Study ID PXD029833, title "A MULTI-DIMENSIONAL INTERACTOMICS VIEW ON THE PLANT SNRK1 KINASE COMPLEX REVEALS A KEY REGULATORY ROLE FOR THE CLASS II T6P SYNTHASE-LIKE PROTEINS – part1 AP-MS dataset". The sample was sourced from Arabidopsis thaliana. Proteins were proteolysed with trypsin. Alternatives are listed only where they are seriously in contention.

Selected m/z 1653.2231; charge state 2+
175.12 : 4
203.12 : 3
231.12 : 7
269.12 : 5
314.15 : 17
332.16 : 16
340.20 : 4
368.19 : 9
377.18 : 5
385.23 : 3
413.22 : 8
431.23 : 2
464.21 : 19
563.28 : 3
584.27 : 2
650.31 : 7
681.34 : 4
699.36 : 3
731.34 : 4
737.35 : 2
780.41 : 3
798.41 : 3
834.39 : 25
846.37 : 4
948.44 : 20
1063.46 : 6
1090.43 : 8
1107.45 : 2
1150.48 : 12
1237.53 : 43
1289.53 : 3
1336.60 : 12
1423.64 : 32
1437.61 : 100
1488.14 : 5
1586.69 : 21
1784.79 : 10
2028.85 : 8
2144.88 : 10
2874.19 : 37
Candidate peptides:
1) VMTVPGNVSEFDEDQAYSVSSDNPSSVSSDR [near certain]
Modifications: none; Chemical formula: C136H209N37O57S; Monoisotopic mass: 3304.4314 Da; Precursor error: +0.1 ppm; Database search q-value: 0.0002; From protein: Probable alpha,alpha-trehalose-phosphate synthase [UDP-forming] 7 (TPS7, Q9LMI0); Protein positions: 30-60; Residues the ladder does not order: V1-M2, P5-N7, S9-F11, D12-A16, S29-D30
Matched peaks:
  1237.53 y12
  1423.64 y14
  834.39 y8
  1586.69 y15
  948.44 y9
  464.21 y4
  314.15 b3-H2O
  332.16 b3
  1336.60 y13
  2144.88 y20
  368.19 internal-VPGN
  413.22 b4-H2O
  231.12 b2
  650.31 y6
  1063.46 y10
  269.12 internal-PGN
  377.18 y3
  175.12 y1
  681.34 b7-H2O
  798.41 b8
  563.28 y5
  203.12 a2
  780.41 b8-H2O
  699.36 b7
  584.27 internal-PGNVSE
  431.23 b4
  737.35 y7